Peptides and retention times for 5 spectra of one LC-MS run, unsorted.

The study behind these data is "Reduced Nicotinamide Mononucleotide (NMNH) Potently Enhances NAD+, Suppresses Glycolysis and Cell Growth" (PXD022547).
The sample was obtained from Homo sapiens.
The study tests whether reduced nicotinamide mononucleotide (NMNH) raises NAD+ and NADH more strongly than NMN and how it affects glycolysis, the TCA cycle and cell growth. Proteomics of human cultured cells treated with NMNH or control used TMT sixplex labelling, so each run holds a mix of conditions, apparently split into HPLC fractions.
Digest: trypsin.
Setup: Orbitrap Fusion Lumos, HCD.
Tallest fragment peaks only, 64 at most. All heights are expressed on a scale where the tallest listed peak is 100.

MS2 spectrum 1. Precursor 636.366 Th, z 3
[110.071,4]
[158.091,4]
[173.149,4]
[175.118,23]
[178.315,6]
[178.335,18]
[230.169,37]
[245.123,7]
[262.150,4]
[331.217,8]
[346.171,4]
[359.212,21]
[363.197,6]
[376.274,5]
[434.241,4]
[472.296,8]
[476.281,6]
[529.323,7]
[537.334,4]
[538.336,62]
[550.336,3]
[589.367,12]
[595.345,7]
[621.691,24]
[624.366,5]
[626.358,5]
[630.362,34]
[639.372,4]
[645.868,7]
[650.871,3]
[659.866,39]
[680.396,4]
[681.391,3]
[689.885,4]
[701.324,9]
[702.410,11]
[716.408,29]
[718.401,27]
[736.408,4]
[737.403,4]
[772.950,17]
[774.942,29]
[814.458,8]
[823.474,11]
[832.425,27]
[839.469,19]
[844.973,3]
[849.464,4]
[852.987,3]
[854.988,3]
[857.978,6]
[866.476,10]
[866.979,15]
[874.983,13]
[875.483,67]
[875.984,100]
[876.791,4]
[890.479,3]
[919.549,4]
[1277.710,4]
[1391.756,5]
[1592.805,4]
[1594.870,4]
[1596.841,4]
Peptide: [+229.1629]-EIGTSDK[+229.1629]EILTSR (0.99)
Explained peaks: 158.091 y1-NH3, 175.118 y1, 230.169 intact tag, 245.123 y2-NH3, 262.150 y2, 331.217 a1, 346.171 y3-NH3, 359.212 b1, 363.197 y3, 472.296 b2, 476.281 y4, 529.323 b3, 538.336 y7²⁺, 589.367 y5, 595.345 b7²⁺, 630.362 b4, 639.372 y9²⁺, 659.866 b8²⁺, 689.885 y10²⁺, 716.408 b9²⁺, 718.401 y6, 772.950 b10²⁺, 774.942 y12²⁺, 823.474 b11²⁺, 832.425 b6, 857.978 b12-H2O²⁺
Recorded at 45.3 min

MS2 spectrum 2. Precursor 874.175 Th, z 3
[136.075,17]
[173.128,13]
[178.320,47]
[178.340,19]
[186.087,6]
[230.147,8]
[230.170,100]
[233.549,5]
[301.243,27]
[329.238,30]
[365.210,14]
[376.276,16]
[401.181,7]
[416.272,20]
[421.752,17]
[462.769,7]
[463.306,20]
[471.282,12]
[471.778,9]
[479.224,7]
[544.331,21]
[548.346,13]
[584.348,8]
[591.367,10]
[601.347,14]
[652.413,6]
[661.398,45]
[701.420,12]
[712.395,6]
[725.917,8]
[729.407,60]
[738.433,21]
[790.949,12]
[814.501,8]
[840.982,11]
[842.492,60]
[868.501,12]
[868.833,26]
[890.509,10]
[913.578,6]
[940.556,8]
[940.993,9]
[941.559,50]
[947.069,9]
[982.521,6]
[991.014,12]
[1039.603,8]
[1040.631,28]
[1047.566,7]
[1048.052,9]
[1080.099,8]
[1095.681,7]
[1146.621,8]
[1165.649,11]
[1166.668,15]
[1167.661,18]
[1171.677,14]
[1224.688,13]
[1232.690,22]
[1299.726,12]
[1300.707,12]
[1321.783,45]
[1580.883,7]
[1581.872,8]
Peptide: [+229.1629]-VSQGQLVVMQPEK[+229.1629]FQSK[+229.1629] (0.99)
Explained peaks: 186.087 int QG, 230.170 intact tag, 301.243 a1, 329.238 b1, 376.276 y1, 416.272 b2, 463.306 y2, 544.331 b3, 548.346 y5²⁺, 591.367 y3, 601.347 b4, 661.398 y7²⁺, 729.407 b5, 738.433 y4, 790.949 y9²⁺, 814.501 a6, 842.492 b6, 868.501 prec-NH3³⁺, 868.833 prec-NH3³⁺ iso1, 941.559 b7, 1040.631 b8, 1095.681 y5, 1171.677 b9, 1299.726 b10, 1321.783 y7, 1580.883 y9
Recorded at 60.8 min

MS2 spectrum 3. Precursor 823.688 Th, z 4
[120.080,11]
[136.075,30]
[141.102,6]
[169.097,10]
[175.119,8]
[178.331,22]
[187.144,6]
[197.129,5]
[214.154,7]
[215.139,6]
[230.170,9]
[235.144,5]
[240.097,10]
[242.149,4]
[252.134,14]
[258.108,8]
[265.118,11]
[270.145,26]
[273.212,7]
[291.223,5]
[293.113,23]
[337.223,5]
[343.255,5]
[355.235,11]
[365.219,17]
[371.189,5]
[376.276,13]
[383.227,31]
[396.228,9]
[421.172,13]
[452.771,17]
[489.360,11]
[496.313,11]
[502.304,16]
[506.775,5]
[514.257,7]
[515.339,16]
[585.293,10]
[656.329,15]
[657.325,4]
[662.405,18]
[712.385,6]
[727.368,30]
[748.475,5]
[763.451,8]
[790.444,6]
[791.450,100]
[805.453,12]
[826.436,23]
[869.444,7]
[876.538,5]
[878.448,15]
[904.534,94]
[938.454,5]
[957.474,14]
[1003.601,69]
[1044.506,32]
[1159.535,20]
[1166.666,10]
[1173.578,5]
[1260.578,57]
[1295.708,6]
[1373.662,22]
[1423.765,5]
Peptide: [+229.1629]-LTAFELVYEQIPATLITDSMVAAAMAHR (0.99)
Explained peaks: 120.080 Imm-F, 136.075 Imm-Y, 141.102 int PA-CO, 169.097 int PA, 175.119 y1, 187.144 int TL-CO, 197.129 int TL-H2O, 214.154 int QI-CO, 215.139 int TL, 230.170 intact tag, 240.097 int EQ-H2O, 242.149 int QI, 252.134 int PAT-H2O, 258.108 int EQ, 265.118 int YE-CO, 270.145 int PAT, 293.113 int YE, 343.255 b1, 383.227 int IPAT, 421.172 int YEQ, 496.313 int PATLI, 514.257 y4, 515.339 b3, 585.293 y5, 656.329 y6, 662.405 b4, 727.368 y7, 763.451 a5, 791.450 b5, 826.436 y8, 869.444 y17-H2O²⁺, 876.538 a6, 878.448 y17²⁺, 904.534 b6, 957.474 y9, 1003.601 b7, 1044.506 y10, 1159.535 y11, 1166.666 b8, 1260.578 y12, 1295.708 b9, 1373.662 y13, 1423.765 b10
Recorded at 107.2 min

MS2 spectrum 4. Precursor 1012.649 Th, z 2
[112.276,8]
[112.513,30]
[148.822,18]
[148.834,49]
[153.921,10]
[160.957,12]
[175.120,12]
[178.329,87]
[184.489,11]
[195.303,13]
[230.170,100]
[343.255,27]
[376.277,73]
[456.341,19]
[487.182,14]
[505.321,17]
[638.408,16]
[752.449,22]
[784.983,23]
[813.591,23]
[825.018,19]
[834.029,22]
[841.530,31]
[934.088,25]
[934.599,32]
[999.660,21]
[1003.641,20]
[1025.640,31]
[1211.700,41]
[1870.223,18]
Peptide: [+229.1629]-LIK[+229.1629]GEK[+229.1629]YEK[+229.1629] (0.99)
Explained peaks: 230.170 intact tag, 343.255 b1, 376.277 y1, 456.341 b2, 505.321 y2, 784.983 y7²⁺, 813.591 b3, 825.018 b8²⁺, 841.530 y8²⁺, 999.660 b5, 1003.641 prec-H2O²⁺, 1025.640 y4, 1211.700 y6
Recorded at 37.4 min

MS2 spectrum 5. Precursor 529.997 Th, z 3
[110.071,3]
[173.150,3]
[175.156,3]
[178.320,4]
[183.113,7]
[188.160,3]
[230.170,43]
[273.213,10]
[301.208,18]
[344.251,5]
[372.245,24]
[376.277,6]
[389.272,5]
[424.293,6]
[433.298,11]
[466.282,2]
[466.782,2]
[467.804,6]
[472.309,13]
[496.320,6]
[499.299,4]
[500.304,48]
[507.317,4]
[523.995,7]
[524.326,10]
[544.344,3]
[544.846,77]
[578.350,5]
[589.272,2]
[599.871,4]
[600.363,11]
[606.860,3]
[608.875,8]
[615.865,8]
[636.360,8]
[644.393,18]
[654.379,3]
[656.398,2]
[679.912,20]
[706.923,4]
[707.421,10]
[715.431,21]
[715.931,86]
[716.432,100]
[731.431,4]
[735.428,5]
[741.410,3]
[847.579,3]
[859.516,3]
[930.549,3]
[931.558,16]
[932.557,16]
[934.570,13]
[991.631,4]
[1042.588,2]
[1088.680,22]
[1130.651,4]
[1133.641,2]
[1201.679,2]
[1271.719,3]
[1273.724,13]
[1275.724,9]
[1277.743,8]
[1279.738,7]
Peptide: [+229.1629]-AAQPGSGK[+229.1629]GK[+229.1629] (0.99)
Explained peaks: 230.170 intact tag, 273.213 a1, 301.208 b1, 344.251 a2, 372.245 b2, 376.277 y1, 424.293 y4²⁺, 433.298 y2, 467.804 y5²⁺, 472.309 a3, 496.320 y6²⁺, 500.304 b3, 523.995 prec-H2O³⁺, 524.326 prec-NH3³⁺, 544.846 y7²⁺, 578.350 b8²⁺, 599.871 y8-H2O²⁺, 600.363 y8-NH3²⁺, 606.860 b9²⁺, 608.875 y8²⁺, 644.393 y9²⁺, 654.379 b5, 656.398 int PGSGK[+229.1629], 741.410 b6, 847.579 y4, 991.631 y6, 1088.680 y7
Recorded at 23.2 min